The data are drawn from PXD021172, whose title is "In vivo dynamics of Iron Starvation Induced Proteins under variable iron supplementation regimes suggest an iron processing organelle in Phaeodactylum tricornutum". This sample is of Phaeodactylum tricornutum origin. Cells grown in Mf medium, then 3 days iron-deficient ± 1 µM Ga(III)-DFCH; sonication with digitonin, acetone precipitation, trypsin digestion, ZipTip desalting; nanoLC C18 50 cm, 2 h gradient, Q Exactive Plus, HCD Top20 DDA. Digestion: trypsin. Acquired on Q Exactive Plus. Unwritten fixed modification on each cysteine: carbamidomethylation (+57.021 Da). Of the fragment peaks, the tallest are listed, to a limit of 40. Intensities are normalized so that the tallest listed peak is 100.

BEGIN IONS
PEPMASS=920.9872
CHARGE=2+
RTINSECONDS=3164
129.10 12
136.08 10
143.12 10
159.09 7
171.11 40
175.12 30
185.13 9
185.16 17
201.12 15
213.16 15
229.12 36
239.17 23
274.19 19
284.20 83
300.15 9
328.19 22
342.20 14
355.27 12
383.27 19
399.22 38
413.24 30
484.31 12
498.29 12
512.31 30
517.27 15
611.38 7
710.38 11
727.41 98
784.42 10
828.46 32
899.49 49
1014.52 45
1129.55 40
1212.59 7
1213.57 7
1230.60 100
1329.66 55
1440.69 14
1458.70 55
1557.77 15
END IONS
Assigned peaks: y1 at 175.12 | y2 at 274.19 | y4 at 517.27 | y6 at 727.41 | y7 at 828.46 | y8 at 899.49 | y9 at 1014.52 | y10 at 1129.55 | y11 at 1230.60 | y12 at 1329.66 | y13 at 1458.70 | y14 at 1557.77 | b2 at 171.11 | b3 at 284.20 | b4 at 383.27 | b5 at 512.31 | b6 at 611.38 | y6-NH3 at 710.38 | y11-H2O at 1212.59 | y11-NH3 at 1213.57 | y13-H2O at 1440.69 | a2 at 143.12 | a4 at 355.27 | a5 at 484.31 | internal-AI at 185.13 | internal-IV-CO at 185.16 | internal-VT at 201.12 | internal-IV at 213.16 | internal-VE at 229.12 | internal-VEV at 328.19 | internal-IVE at 342.20 | internal-AIVE at 413.24
Potential peptides:
- VAIVEVTDDATPINEVR	99%
PTMs: none
Chemical formula: C79H133N21O29
Share of listed intensity explained: 89%
Bond coverage: 13 of 16
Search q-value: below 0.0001
Taxon: Phaeodactylum tricornutum
Order not shown by the fragments: V1-A2, P12-I13, N14-E15